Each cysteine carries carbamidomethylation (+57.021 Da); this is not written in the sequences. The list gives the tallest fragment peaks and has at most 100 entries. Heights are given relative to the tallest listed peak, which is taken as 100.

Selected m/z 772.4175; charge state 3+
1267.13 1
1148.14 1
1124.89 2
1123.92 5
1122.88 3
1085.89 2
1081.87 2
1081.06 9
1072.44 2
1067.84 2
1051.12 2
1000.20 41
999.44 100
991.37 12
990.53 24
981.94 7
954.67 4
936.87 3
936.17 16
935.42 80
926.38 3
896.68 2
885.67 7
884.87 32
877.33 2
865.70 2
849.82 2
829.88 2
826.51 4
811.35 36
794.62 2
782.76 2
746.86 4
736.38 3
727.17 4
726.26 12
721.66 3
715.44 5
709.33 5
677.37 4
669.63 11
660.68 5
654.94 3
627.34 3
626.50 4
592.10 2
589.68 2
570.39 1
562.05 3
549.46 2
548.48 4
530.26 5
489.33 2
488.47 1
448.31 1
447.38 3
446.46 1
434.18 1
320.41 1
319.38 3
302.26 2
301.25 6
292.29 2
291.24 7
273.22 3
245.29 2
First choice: [+42.0106]-IYQTFVALAAQLQSIHENVK
P(correct): 85%
Could also be: none in contention
PTMs: acetylation on the N-terminus | Calculated mass: 2314.2321 Da | Protein match: Nucleoporin p58/p45 (NUP58, Q9BVL2) | Residues: 392-411 | Measured neutral mass: 2314.231 Da
Ion assignments: y4^2+ 245.29, a2 291.24, b2-18 301.25, b2 319.38, b3 447.38, b3 13C 448.31, y4 489.33, b4 548.48, b4 13C 549.46, y5 626.50, y12^2+ 669.63, b5-18 677.37, y6-18 721.66, y13^2+ 726.26, b6 794.62, y15^2+ 811.35, y7 826.51, y16^2+ 884.87, y17^2+ 935.42, y8 954.67, y18-18^2+ or y18-17^2+ 990.53, y18^2+ 999.44, y9 1067.84, y19^2+ 1081.06

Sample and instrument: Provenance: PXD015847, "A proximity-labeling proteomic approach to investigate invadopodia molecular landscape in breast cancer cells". Sampled organism(s): Homo sapiens. The sample: strain: MDA-MB-231; material: cells; extract: avidin pulldown of biotinylated proteins. Cleaved with trypsin. Acquired on LTQ Orbitrap Velos. The fragment scans are low resolution (about ±0.5 m/z).